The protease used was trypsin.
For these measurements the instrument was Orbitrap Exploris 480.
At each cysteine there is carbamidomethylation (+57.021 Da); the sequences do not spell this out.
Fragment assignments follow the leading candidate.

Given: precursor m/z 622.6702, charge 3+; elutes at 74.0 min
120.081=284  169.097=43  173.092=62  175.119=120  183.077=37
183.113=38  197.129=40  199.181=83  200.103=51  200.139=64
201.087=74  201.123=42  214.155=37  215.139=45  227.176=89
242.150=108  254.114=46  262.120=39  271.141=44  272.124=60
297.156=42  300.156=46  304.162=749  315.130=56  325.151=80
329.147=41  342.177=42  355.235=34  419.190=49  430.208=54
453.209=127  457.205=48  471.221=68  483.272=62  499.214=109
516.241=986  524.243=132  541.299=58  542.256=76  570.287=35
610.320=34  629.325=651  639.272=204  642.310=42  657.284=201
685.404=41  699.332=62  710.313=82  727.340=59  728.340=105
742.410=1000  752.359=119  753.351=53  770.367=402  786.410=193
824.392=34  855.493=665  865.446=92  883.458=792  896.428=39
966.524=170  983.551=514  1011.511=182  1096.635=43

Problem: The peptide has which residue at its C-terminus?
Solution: Arginine (R).

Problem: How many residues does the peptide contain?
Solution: 17 residues.

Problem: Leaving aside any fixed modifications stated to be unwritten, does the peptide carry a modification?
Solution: No reportable modification.

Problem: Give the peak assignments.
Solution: 175.119 [y_1+ +R]; 304.162 [y_2+ +E]; 419.190 [y_3+ +D]; 516.241 [y_4+ +P]; 629.325 [y_5+ +L]; 742.410 [y_6+ +L]; 855.493 [y_7+ +I]; 983.551 [y_8+ +Q]; 1096.635 [y_9+ +I]; 201.087 [b_2+ +EA]; 272.124 [b_3+ +A]; 471.221 [b_5+ +AQ]; 542.256 [b_6+ +A]; 657.284 [b_7+ +D]; 770.367 [b_8+ +L]; 883.458 [b_9+ +I]; 1011.511 [b_10+ +Q]; 499.214 [y_4-NH3+]; 966.524 [y_8-NH3+]; 483.272 [y_8-H2O++]; 183.077 [b_2-H2O+]; 254.114 [b_3-H2O+]; 325.151 [b_4-H2O+]; 453.209 [b_5-H2O+]; 524.243 [b_6-H2O+]; 639.272 [b_7-H2O+]; 752.359 [b_8-H2O+]; 865.446 [b_9-H2O+]; 173.092 [a_2+]; 199.181 [internal-LI-CO]; 200.103 [internal-AQ]; 214.155 [internal-IQ-CO]; 227.176 [internal-LI]; 242.150 [internal-IQ]; 271.141 [internal-AAQ]; 300.156 [internal-ADL]; 315.130 [internal-QAD]; 342.177 [internal-AAAQ]; 355.235 [internal-LIQ]

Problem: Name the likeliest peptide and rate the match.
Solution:
1. EAAAQADLIQILLPDER, 0.99

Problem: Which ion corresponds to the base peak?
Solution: The annotation at m/z 742.410 is y_6+, which stands for the last 6 residues (LLPDER), charge 1+.

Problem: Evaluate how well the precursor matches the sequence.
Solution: The calculated m/z equals 622.6704; accordingly, the error equals -0.4 ppm.

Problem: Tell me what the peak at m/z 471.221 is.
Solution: The ion at m/z 471.221 is b_5+, corresponding to the first 5 residues (EAAAQ), charge 1+.